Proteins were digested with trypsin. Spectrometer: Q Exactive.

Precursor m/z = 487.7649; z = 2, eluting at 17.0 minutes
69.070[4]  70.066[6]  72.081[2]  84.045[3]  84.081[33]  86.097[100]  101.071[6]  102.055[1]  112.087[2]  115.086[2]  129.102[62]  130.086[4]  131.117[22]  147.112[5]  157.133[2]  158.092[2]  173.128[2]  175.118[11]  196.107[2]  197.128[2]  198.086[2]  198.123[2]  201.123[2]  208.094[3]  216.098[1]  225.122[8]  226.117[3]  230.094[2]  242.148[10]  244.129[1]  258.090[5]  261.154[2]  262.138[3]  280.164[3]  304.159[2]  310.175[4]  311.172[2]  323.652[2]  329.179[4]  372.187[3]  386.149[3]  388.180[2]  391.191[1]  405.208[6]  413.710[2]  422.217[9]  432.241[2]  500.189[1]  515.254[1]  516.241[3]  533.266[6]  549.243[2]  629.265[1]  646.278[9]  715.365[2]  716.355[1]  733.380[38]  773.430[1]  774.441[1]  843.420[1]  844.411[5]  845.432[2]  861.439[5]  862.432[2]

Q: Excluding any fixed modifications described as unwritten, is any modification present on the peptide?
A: No, nothing to report.

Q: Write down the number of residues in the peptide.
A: The peptide has 8 residues.

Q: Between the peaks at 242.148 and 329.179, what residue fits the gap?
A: Peak-to-peak difference 87.031; matches serine (S), residue mass 87.032.

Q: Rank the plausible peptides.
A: IQSLQTER (99%)

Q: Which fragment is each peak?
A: 84.045 immonium E-H2O, 86.097 immonium L/I, 101.071 immonium Q, 102.055 immonium E, 112.087 immonium R-NH3, 158.092 y1-NH3, 173.128 internal SL-CO, 175.118 y1, 198.086 internal QS-H2O, 201.123 internal SL, 216.098 internal QS, 225.122 b2-NH3, 242.148 b2, 304.159 y2, 311.172 b3-H2O, 329.179 b3, 388.180 y3-NH3, 405.208 y3, 422.217 y7-H2O++, 515.254 y4-H2O, 516.241 y4-NH3, 533.266 y4, 715.365 y6-H2O, 716.355 y6-NH3, 733.380 y6, 843.420 y7-H2O, 844.411 y7-NH3, 861.439 y7

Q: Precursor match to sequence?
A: The m/z should be 487.7669 in theory, so the error is -4.1 ppm.